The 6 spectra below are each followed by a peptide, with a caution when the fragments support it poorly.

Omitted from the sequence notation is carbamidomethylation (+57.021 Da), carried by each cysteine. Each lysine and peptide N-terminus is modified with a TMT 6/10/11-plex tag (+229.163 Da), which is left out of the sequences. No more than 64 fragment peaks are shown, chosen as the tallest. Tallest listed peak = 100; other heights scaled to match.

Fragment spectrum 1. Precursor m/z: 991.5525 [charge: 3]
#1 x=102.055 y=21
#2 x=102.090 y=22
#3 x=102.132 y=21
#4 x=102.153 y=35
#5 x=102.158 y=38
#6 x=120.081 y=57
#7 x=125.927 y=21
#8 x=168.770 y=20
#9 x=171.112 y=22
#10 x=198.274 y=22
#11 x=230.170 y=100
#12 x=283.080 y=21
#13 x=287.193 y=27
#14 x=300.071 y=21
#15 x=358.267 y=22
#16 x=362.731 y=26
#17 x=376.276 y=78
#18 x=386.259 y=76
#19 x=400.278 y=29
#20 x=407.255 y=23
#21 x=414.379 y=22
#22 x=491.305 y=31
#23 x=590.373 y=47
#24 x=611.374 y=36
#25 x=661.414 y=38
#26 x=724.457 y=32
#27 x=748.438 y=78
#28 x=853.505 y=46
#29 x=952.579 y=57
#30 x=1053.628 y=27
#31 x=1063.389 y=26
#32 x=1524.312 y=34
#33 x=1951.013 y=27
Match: GVPQIEVTFDIDANGILNVSAVDK, 99%
Monoisotopic mass: 2971.6272 Da | Intensity explained: 66% | Observed mass: 2971.636 Da
Fragment assignments:
whole tag 230.170
y(1) 376.276
y(5) 748.438
b(2) 386.259
b(7) 952.579
imm F 120.081
y(3) 590.373
b(6) 853.505
y(4) 661.414
b(4) 611.374
b(5) 724.457
y(2) 491.305
b(8) 1053.628
b(1) 287.193
a(2) 358.267
internal-GI 171.112
imm E 102.055

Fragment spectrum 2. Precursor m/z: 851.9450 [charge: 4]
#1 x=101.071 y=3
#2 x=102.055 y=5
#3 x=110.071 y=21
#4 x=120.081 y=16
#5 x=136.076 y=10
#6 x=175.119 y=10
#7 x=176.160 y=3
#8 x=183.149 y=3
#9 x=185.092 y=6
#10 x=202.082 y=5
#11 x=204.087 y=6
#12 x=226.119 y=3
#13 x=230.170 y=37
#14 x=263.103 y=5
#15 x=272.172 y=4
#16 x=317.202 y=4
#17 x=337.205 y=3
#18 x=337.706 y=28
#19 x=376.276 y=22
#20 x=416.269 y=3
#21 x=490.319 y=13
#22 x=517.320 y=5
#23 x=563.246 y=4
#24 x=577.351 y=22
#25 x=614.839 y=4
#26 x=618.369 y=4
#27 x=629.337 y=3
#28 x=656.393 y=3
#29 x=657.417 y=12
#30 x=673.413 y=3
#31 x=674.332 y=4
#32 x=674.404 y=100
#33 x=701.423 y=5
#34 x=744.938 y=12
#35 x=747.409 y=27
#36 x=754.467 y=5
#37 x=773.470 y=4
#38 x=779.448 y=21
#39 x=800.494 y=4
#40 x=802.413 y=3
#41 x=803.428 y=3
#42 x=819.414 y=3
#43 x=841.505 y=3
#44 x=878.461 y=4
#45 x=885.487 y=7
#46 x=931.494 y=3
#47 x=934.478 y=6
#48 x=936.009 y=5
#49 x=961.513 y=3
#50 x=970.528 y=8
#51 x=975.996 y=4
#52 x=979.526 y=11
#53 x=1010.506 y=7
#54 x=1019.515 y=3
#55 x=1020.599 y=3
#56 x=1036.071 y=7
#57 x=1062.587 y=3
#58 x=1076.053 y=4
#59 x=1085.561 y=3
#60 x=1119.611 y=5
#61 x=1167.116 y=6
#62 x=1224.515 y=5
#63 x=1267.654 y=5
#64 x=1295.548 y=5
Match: SVTTEPSSLKS(+79.97)PDTSIFDSNVPSNK, 95%
Monoisotopic mass: 3403.7368 Da | Intensity explained: 70% | Source protein: Zinc finger CCCH domain-containing protein 14 (Zc3h14, Q7TMD5) | Observed mass: 3403.751 Da
Fragment assignments:
y(4) 674.404
whole tag 230.170
y(4)^2+ 337.706
b(5) 747.409
y(3) 577.351
y(1) 376.276
b(11)-98^2+ 779.448
imm F 120.081
y(2) 490.319
b(10)^2+ 744.938
b(15)-98^2+ 979.526
b(16)-98^2+ 1036.071
b(13)-98^2+ 885.487
internal-PS 185.092
b(13)^2+ 934.478
b(18)-98^2+ 1167.116
imm E 102.055
b(3) 517.320
internal-FD 263.103
b(20)-98^2+ 1267.654
b(14)-98^2+ 936.009
internal-SN 202.082
b(4) 618.369
b(14)-18^2+ 975.996
b(1) 317.202
b(16)-18^2+ 1076.053
y(5) 773.470
b(7) 931.494
b(15)-18^2+ 1019.515
b(2) 416.269
y(4)-18 656.393

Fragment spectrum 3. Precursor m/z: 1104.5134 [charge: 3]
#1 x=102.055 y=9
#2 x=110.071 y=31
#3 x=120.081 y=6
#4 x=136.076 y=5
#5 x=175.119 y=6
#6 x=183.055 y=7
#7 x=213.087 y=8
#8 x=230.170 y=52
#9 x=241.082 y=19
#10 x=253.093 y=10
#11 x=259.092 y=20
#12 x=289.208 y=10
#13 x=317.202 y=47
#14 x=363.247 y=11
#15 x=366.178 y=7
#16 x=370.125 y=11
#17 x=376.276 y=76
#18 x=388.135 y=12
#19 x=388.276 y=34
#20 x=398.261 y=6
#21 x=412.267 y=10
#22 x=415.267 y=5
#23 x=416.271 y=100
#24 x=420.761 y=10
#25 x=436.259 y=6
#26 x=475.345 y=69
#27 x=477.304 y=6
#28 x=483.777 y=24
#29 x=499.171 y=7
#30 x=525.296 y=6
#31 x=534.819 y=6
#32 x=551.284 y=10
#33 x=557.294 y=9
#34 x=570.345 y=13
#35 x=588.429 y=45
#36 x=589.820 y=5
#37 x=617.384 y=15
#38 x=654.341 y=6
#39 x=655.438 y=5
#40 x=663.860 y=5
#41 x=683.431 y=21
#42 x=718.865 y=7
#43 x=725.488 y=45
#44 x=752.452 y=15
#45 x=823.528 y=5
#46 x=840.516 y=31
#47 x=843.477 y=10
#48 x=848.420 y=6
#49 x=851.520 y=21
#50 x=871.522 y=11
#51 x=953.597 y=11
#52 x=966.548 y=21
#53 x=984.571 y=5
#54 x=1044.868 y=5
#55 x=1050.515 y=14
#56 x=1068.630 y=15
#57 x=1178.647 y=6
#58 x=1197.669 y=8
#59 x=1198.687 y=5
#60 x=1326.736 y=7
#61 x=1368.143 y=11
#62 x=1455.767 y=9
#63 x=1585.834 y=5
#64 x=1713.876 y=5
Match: SVPGLS(+79.97)VDM(+15.99)EEEEEEEEDIDHLVK, 99%
Monoisotopic mass: 3310.5093 Da | Intensity explained: 78% | Source protein: Synaptotagmin-like protein 4 (Sytl4, A0A8I5ZMC6) | Observed mass: 3310.518 Da
Fragment assignments:
b(2) 416.271
y(1) 376.276
y(2) 475.345
whole tag 230.170
b(1) 317.202
y(4) 725.488
y(3) 588.429
a(2) 388.276
imm H 110.071
y(5) 840.516
b(7)-98 851.520
b(5) 683.431
b(8)-98 966.548
internal-EE 259.092
internal-EE-18 241.082
b(6)-98 752.452
y(7) 1068.630
b(4) 570.345
internal-EEE 388.135
y(4)^2+ 363.247
internal-EEE-18 370.125
y(6) 953.597
a(1) 289.208
y(5)^2+ 420.761
internal-DH 253.093
y(10) 1455.767
imm E 102.055
y(8) 1197.669
internal-IDH 366.178
y(6)^2+ 477.304
b(2)-18 398.261
y(7)^2+ 534.819
y(12)-18^2+ 848.420
a(5) 655.438
y(9)^2+ 663.860

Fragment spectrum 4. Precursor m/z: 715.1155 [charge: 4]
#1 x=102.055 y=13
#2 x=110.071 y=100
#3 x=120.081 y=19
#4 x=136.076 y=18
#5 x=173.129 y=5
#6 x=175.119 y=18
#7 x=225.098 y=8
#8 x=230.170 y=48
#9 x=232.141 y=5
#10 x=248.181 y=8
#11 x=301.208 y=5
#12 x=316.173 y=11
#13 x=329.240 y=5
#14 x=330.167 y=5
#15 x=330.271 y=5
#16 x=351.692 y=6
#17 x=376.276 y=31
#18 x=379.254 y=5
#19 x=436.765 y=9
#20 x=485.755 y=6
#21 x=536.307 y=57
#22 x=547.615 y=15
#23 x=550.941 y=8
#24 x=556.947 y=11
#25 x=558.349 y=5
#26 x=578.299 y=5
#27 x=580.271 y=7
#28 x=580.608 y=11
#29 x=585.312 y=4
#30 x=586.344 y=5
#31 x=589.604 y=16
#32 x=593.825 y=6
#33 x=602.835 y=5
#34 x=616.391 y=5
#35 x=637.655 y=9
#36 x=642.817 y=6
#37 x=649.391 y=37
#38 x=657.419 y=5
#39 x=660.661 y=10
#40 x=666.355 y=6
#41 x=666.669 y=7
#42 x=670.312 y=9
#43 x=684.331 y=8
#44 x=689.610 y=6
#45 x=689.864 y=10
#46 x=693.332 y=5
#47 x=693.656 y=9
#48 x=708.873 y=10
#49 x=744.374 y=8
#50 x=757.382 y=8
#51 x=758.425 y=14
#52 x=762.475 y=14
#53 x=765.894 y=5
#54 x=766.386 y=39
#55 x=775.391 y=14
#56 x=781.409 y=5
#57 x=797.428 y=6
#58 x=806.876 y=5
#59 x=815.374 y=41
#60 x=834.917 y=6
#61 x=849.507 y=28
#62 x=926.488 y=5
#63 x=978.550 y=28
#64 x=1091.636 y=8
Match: KTS(+79.97)DANETEDHLESLICK, 70%; KT(+79.97)SDANETEDHLESLICK, 25%
Source protein: Nuclear cap-binding protein subunit 1 (Ncbp1, Q56A27) | Observed mass: 2856.433 Da
Fragment assignments for the first candidate:
imm H 110.071
y(2) 536.307
whole tag 230.170
b(10)^2+ 815.374
b(10)-98^2+ 766.386
y(3) 649.391
y(1) 376.276
y(6) 978.550
y(5) 849.507
b(11)^3+ 589.604
y(4) 762.475
imm E 102.055
b(9)-98^2+ 708.873
b(13)^3+ 670.312
b(4)-98^2+ 436.765
y(7) 1091.636
b(8)-18^2+ 684.331
b(7)^2+ 642.817
b(4)^2+ 485.755
b(11)-98^2+ 834.917
b(7)-98^2+ 593.825
b(3)-98^2+ 379.254
b(6)^2+ 578.299
internal-LES 330.167

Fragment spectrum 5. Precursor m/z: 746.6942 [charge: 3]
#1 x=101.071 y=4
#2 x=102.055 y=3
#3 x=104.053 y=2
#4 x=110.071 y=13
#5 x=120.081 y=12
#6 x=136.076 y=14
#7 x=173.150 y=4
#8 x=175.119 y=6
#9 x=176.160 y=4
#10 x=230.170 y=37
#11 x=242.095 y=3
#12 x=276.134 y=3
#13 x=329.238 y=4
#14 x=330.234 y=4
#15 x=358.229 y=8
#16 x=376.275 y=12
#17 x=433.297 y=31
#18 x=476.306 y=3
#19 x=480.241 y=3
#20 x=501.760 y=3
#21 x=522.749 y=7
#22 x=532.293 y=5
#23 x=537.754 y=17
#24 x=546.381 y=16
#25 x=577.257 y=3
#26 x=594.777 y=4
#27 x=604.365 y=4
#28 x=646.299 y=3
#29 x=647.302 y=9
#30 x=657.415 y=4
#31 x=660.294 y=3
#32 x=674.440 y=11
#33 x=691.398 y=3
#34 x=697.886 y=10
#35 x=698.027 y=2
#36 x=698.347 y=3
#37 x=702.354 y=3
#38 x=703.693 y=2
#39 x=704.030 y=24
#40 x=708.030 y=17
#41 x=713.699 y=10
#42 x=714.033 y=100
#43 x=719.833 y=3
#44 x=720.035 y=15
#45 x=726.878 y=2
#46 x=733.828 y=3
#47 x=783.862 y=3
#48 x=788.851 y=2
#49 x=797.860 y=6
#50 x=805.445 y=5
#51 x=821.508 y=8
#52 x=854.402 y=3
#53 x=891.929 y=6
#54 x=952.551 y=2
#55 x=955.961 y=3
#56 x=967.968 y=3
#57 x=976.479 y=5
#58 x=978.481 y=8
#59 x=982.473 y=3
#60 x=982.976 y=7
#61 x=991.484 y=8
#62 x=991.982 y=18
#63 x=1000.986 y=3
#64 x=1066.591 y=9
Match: QSSSS(+79.97)RDDNMFQIGK, 50%; QSSS(+79.97)SRDDNMFQIGK, 40%
Source protein: Activated RNA polymerase II transcriptional coactivator p15 (Sub1, Q63396) | Observed mass: 2237.061 Da
Fragment assignments for the first candidate:
prec-98^3+ 714.033
whole tag 230.170
y(2) 433.297
b(8)-98^2+ 537.754
y(3) 546.381
imm F 120.081
y(1) 376.275
y(4) 674.440
y(7) 1066.591
y(5) 821.508
b(1) 358.229
b(12)-98^2+ 797.860
y(14)-98^2+ 891.929
b(3) 532.293
imm Q 101.071
b(9)-98^2+ 594.777
a(1) 330.234
y(4)-17 657.415
b(7)-98^2+ 480.241
b(10)-98^2+ 660.294
b(11)-98^2+ 733.828
internal-FQ 276.134
b(13)-98^2+ 854.402
y(6) 952.551
y(10)^2+ 726.878
imm M 104.053

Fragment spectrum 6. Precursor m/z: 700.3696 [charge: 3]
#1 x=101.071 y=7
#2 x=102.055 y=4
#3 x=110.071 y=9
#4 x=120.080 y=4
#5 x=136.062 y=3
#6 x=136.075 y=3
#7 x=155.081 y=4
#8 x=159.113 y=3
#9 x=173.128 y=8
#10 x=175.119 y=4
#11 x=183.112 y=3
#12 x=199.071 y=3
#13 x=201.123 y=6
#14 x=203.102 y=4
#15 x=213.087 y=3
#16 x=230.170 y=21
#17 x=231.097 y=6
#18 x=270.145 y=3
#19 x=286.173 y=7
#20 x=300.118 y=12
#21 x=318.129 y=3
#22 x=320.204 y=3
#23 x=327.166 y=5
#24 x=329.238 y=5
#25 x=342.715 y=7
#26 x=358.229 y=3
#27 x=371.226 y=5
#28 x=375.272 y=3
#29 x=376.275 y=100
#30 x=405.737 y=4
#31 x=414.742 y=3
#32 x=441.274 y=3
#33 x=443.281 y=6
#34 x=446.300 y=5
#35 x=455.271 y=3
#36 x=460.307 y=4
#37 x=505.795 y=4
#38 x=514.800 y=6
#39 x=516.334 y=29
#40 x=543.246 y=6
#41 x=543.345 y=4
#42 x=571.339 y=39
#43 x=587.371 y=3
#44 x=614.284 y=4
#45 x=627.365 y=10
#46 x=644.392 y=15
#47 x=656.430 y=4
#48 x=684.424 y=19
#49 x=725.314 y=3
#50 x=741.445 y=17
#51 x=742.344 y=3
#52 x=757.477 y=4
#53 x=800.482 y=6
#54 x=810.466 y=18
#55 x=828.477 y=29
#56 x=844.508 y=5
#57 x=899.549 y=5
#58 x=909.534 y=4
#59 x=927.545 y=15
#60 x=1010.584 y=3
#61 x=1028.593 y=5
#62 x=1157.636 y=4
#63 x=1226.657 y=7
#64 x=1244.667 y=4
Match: FIPGLQM(+15.99)LS(+79.97)DAAPGK, 40%
Observed mass: 2098.087 Da
Fragment assignments:
y(1) 376.275
whole tag 230.170
b(4) 644.392
imm Q 101.071
y(10)-98 1244.667
imm F 120.080
b(5) 757.477
b(3) 587.371

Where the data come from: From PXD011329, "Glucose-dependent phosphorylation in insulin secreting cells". organism=Rattus norvegicus. Enzyme: trypsin. MS used: LTQ Orbitrap Elite.